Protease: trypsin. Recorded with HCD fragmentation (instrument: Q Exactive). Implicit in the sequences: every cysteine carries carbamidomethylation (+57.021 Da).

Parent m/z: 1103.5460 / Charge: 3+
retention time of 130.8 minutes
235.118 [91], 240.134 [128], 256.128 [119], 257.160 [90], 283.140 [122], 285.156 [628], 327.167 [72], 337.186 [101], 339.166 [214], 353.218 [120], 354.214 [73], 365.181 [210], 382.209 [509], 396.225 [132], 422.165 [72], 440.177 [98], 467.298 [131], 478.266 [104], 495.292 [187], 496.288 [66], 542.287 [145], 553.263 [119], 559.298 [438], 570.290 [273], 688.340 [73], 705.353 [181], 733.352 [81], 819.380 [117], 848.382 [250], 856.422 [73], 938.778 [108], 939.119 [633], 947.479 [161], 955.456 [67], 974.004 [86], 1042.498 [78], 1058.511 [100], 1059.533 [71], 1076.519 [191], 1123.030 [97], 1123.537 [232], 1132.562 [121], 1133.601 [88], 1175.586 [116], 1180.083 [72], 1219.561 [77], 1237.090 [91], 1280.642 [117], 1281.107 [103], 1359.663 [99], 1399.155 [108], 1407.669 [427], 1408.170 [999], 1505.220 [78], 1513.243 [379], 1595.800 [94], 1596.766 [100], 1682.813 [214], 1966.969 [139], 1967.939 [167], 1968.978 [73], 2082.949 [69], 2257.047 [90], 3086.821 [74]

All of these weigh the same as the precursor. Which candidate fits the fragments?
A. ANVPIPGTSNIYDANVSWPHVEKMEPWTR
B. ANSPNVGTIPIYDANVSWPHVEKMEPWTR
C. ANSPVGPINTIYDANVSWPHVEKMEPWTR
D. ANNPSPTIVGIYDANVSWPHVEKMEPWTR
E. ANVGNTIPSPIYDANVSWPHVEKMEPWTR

Best fit: A

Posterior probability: 99%
Interpreted peaks: y24++ M+1 = 1408.170, b3 = 285.156, b4 = 382.209, y4 = 559.298, y24++ = 1407.669, internal PGTSNI = 570.290, y18++ M+1 = 1123.537, y13 = 1682.813, b4-NH3 = 365.181, y8 = 1076.519, b5 = 495.292, y11++ = 705.353, y7 = 947.479, y16 = 1966.969, a5 = 467.298, internal PGT = 256.128, y6 = 819.380, y9 = 1175.586, y24-NH3++ = 1399.155, b5-NH3 = 478.266, y8-H2O = 1058.511, y18++ = 1123.030, a3 = 257.160, a4 = 354.214, y5 = 688.340